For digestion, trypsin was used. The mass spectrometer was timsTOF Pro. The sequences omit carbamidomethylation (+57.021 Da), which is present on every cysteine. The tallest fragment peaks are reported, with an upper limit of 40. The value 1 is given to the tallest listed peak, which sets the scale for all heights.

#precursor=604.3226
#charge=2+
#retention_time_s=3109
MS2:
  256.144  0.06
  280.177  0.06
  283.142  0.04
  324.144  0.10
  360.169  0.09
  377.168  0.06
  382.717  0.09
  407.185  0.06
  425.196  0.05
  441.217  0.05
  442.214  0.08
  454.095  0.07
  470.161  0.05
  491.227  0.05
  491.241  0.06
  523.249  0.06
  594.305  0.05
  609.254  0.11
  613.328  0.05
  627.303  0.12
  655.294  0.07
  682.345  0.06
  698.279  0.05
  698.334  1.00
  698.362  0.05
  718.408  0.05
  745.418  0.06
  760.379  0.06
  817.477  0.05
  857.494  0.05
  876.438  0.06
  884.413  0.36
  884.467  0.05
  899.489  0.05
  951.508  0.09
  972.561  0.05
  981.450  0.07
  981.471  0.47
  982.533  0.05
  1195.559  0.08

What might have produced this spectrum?
ILPWAWHER [secure]

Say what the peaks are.
y3 441.217, y4 627.303, y5 698.334, y6 884.413, y7 981.471, y7++ 491.241, internal-WH 324.144

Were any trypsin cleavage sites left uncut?
Zero.